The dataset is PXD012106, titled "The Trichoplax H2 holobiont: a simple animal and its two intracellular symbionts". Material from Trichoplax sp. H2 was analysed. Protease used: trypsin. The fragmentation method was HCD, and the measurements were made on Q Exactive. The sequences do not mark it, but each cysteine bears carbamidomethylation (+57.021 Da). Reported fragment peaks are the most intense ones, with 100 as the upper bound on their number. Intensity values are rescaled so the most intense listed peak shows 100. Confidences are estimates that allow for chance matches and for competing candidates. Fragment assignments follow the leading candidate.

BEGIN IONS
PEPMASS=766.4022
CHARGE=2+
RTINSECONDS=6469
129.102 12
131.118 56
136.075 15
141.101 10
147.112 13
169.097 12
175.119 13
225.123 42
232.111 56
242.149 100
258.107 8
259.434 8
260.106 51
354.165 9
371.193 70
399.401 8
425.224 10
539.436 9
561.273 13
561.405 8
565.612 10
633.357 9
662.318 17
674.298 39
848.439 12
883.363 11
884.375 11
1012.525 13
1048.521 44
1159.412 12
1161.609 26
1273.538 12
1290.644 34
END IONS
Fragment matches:
y1	147.112
y6	633.357
y8	848.439
y10	1048.521
y11	1161.609
y12	1290.644
b2	242.149
b3	371.193
y1-18	129.102
b2-17	225.123
b3-17	354.165
internal-QE	258.107
Putative peptide: LQEIAENTSAQSIK
Est. probability: 0.90
Elemental formula: C64H110N18O25; Theoretical neutral mass: 1530.7890 Da; Order not fixed by the main ion series: L1-Q2, A5-E6, N7-T8, S9-I13